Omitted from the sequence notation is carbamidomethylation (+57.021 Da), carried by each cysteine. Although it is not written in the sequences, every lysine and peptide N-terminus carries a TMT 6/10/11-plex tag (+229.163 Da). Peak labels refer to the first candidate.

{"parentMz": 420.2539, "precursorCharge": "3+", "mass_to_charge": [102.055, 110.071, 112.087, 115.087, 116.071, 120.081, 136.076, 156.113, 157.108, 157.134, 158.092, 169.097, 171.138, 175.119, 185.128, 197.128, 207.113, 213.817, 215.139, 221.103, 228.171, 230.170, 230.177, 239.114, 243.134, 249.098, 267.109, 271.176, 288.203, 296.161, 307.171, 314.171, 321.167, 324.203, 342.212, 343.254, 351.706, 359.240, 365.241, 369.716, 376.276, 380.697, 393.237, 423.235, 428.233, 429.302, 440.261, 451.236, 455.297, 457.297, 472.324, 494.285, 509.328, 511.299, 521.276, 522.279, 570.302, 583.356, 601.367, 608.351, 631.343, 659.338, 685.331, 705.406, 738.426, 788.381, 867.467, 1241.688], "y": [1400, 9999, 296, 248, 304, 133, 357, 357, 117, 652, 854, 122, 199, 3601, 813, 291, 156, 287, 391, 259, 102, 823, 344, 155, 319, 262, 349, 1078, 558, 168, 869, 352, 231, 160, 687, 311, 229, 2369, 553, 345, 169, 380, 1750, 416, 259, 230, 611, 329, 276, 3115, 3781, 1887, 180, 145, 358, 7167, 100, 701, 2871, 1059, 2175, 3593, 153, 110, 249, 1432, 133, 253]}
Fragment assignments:
175.119  y1
440.261  y4
511.299  y5
608.351  y6
705.406  y7
343.254  b1
457.297  b2
157.108  y1-H2O
158.092  y1-NH3
423.235  y4-NH3
429.302  a2
112.087  immonium R-NH3
230.170  tag ion
Putative peptide: LNPPPAPPAR
Match confidence: very high, 99%
Next best: none found
Formula: C55[13C]4H96N15[15N]O14
Precursor mass error: +0.2 ppm
Share of listed intensity explained: 18%
Species: Homo sapiens
Measured neutral mass: 1257.740 Da

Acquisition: Sample source (organism): Homo sapiens. Experimental condition: material: esophageal biopsy; multiplexed: Barrett's esophagus, paired adjacent normal and non-Barrett's control biopsies. The proteins had been digested by trypsin. The measurements were made on Q Exactive HF-X. Multiply charged fragments may be listed at their singly charged m/z, since the data were charge-deconvoluted.